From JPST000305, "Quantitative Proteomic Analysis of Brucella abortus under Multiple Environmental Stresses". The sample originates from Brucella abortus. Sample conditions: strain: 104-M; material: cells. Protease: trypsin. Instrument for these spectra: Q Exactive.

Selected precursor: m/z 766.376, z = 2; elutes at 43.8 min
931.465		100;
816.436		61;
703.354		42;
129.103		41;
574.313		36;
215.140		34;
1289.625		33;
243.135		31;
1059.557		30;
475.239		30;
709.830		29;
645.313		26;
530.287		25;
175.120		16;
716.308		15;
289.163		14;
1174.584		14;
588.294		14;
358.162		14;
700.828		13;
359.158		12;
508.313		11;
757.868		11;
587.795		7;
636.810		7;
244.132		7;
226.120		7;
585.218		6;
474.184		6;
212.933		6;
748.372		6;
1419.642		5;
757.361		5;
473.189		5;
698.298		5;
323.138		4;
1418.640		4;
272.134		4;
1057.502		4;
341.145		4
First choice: IEDDKDLEVWNR (0.99)
Modified residues: none
Share of listed intensity explained: 86%
Bond coverage: 11 of 11
From protein: Ribonucleoside-diphosphate reductase subunit beta (nrdF, Q577C9)
Residues: 24-35
Protein's organism: Brucella abortus
Identified fragments: y1 175.120; a2 215.140; b2 243.135; internal DK 244.132; y2-NH3 272.134; y2 289.163; b3 358.162; internal DDK 359.158; b4 473.189; internal DDKD 474.184; y3 475.239; y8++ 530.287; y4 574.313; y9++ 587.795; y10++ 645.313; b6-H2O 698.298; y11-H2O++ 700.828; y5 703.354; y11++ 709.830; b6 716.308; prec-H2O++ 757.361; prec-NH3++ 757.868; y6 816.436; y7 931.465; b9 1057.502; y8 1059.557; y9 1174.584; y10 1289.625; y11 1418.640; y11 isotope 1419.642